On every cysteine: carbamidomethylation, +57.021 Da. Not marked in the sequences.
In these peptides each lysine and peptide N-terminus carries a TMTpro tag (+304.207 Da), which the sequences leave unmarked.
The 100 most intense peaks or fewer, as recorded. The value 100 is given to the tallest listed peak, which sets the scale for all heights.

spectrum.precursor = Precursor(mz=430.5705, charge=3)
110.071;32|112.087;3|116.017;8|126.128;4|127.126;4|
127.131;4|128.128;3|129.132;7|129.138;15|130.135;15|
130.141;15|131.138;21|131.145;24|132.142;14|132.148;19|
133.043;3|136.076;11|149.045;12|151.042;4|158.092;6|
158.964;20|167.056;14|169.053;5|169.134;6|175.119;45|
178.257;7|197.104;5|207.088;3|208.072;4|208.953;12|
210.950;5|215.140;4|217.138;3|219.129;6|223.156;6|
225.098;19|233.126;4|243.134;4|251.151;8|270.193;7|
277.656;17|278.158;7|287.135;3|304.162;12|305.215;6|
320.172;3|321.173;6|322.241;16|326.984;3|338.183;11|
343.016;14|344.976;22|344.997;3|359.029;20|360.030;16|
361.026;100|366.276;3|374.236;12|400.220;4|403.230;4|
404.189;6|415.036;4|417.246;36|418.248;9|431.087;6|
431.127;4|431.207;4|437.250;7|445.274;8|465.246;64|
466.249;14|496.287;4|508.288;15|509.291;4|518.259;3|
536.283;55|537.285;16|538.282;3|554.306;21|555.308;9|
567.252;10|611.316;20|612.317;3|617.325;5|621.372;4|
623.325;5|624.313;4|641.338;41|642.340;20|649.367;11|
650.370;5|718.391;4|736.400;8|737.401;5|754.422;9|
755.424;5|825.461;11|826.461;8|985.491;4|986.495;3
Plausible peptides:
* CALSHLER	almost certain
Modified residues: only the fixed ones
Chemical formula: C48[13C]7H93N15[15N]2O16S
Calculated mass: 1288.6882 Da
Precursor mass error: +1.1 ppm
Backbone bonds with an ion: 7 of 7
Termini: one end was not made by the enzyme
Annotated peaks:
mz,ion
175.119,y1
304.162,y2
417.246,y3
554.306,y4
277.656,y4^2
641.338,y5
321.173,y5^2
754.422,y6
825.461,y7
465.246,b1
536.283,b2
649.367,b3
736.400,b4
158.092,y1-17
287.135,y2-17
400.220,y3-17
623.325,y5-18
624.313,y5-17
718.391,b4-18
437.250,a1
508.288,a2
621.372,a3
197.104,SH-28 internal
207.088,SH-18 internal
215.140,LE-28 internal
223.156,HL-28 internal
225.098,SH internal
243.134,LE internal
251.151,HL internal
320.172,LSH-18 internal
338.183,LSH internal
110.071,Imm-H
112.087,Imm-R-17
133.043,Imm-C(cam)
305.215,tag ion
126.128,reporter
127.126,reporter
127.131,reporter
128.128,reporter
129.132,reporter
129.138,reporter
130.135,reporter
130.141,reporter
131.138,reporter
131.145,reporter
132.142,reporter
132.148,reporter
278.158,y4^2 13C
418.248,y3 13C
466.249,b1 13C
509.291,a2 13C
537.285,b2 13C
555.308,y4 13C
642.340,y5 13C
650.370,b3 13C
737.401,b4 13C
755.424,y6 13C
826.461,y7 13C

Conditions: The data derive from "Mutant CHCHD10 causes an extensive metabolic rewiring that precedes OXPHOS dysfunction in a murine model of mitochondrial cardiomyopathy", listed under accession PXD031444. The sample under study is from Mus musculus. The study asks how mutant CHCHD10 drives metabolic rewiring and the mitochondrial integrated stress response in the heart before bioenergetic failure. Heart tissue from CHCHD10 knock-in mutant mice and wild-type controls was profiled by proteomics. Experimental condition: material: heart. The digesting enzyme was trypsin. Which instrument and fragmentation? Orbitrap Fusion Lumos and HCD.